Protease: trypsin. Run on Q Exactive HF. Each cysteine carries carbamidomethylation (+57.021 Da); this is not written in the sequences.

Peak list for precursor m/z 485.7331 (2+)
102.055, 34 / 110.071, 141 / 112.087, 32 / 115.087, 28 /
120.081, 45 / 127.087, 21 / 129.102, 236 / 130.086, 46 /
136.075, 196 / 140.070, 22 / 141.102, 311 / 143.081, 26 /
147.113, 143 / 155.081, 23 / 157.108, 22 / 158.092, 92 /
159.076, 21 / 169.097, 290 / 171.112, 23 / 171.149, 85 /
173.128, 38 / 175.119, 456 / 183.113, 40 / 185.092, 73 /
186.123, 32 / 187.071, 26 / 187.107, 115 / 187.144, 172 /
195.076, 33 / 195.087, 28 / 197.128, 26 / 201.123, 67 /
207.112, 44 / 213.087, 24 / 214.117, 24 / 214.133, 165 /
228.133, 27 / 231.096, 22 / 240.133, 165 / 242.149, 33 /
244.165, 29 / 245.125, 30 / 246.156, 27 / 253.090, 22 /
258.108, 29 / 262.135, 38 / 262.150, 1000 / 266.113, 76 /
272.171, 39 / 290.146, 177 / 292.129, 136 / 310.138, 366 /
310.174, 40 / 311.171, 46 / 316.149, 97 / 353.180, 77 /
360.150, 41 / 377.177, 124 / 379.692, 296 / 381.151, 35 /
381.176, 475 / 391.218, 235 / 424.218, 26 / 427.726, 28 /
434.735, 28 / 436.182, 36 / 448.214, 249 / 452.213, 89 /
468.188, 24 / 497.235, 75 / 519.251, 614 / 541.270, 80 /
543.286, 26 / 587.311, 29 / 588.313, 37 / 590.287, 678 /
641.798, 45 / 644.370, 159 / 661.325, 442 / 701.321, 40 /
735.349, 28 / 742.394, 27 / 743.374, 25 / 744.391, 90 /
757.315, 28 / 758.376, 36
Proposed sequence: [-17.0265]-QTPAAAADSR (0.99)
Calculated mass: 969.4516 Da; Matched intensity: 66%; Bond coverage: 8 of 9; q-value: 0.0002
Fragment matches:
y1	175.12
y2	262.15
y3	377.18
y4	448.21
y5	519.25
y6	590.29
y7	661.33
y8	758.38
y8^2	379.69
b2	213.09
b3	310.14
b4	381.18
b5	452.21
y1-H2O	157.11
y1-NH3	158.09
y2-NH3	245.13
y3-NH3	360.15
b2-H2O	195.08
b3-H2O	292.13
a2	185.09
a4	353.18
a5	424.22
internal AA-CO	115.09
internal PA-CO	141.10
internal AA	143.08
internal AD-CO	159.08
internal PA	169.10
internal AD	187.07
internal AAA	214.12
internal PAA	240.13
internal AAD	258.11
internal PAAA	311.17
internal PAAAAD	497.24
R-NH3 immonium	112.09